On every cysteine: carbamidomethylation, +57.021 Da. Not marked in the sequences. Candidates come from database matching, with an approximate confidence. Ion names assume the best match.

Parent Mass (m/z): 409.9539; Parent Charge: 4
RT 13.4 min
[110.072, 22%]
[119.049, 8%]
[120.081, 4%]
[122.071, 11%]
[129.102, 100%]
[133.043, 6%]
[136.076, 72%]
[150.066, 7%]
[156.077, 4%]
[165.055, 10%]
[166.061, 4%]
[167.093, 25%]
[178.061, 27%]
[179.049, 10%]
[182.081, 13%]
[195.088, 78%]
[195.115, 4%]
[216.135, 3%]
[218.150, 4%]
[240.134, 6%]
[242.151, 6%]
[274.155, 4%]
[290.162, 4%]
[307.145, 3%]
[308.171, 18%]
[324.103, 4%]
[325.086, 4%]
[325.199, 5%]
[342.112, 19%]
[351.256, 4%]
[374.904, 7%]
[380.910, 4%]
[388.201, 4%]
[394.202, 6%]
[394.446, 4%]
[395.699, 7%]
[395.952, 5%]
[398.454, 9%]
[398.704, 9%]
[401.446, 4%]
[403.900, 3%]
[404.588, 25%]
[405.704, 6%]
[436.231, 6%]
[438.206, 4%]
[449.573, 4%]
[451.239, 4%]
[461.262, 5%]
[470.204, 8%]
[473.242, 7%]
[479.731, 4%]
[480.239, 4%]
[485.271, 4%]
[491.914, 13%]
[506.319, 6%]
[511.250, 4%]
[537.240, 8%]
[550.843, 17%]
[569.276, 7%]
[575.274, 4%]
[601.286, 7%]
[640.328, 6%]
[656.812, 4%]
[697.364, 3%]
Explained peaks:
mz,ion
195.088,b_2
136.076,immonium Y
167.093,a_2
110.072,immonium H
342.112,y_2
308.171,b_3
182.081,y_1
537.240,y_8 2+
470.204,y_3
395.699,y_12 4+
601.286,y_9 2+
569.276,y_4
405.704,p-NH3 4+
436.231,b_4
133.043,immonium C(cam)
242.151,internal IQ
395.952,y_12 4+ isotope
479.731,y_7 2+
274.155,b_5-NH3 2+
290.162,b_3-H2O
485.271,internal IQKD
324.103,y_2-H2O
656.812,y_10-NH3 2+
388.201,internal VKC
697.364,y_5
Putative peptide: GHIQKDCTKVKCY, probability 99%
Elemental formula: C69H113N21O21S2 | Calculated monoisotopic mass: 1635.7861 Da | Intensity explained: 48% | Protein match: CCHC-type zinc finger nucleic acid binding protein (CNBP, P62633) | Residues: 126-138 | Taxon: Homo sapiens | Observed mass: 1635.786 Da

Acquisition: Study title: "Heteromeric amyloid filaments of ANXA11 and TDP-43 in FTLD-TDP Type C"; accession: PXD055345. Taxon: Homo sapiens. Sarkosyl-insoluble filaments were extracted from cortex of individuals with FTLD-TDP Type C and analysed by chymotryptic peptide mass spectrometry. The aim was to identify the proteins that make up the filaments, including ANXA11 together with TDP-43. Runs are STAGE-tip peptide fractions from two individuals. Proteolytic enzyme: chymotrypsin. The spectra come from Q Exactive Plus, and fragmentation was by HCD.